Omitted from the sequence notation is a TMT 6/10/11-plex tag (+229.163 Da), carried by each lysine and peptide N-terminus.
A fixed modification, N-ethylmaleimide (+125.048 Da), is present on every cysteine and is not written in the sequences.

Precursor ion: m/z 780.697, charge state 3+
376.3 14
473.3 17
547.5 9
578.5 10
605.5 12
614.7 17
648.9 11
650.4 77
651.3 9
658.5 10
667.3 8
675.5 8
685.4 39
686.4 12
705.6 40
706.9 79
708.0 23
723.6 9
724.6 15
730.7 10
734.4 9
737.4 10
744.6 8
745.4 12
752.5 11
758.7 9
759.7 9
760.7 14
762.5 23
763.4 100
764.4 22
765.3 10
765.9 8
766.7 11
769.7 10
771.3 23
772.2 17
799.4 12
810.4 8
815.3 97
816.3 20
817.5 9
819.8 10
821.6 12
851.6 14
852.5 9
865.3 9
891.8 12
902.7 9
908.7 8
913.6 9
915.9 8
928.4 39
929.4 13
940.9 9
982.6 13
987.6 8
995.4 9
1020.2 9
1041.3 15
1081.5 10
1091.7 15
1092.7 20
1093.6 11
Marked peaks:
815.3	y5
928.4	y6 +L
1041.3	y7 +I
723.6	y11++
982.6	y16++
1081.5	b8
614.7	b9++ +F
650.4	b10++ +A
706.9	b11++ +I
763.4	b12++ +L
816.3	y5 isotope
929.4	y6 isotope
Proposed peptide: FGSQDMADFAILPSCCR
Chance of being right: 99%
PTMs: only the fixed ones
Formula: C99[13C]4H155N24[15N]O31S3
Theoretical neutral mass: 2339.0588 Da
Share of listed intensity explained: 42%
Backbone bonds with an ion: 7 of 16
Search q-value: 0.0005
Protein match: P2X purinoceptor 7 (P2rx7, Q9Z1M0)
Protein's organism: Mus musculus
Neutral mass: 2339.069 Da

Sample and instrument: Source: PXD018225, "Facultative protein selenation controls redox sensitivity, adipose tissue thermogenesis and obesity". Sample: Mus musculus. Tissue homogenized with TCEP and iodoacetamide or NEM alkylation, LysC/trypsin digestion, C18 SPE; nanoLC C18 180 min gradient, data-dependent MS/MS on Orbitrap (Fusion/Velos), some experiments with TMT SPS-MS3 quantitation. The protease here was trypsin. Acquired on LTQ Orbitrap Velos with CID. Fragment m/z values are accurate only to about 0.5.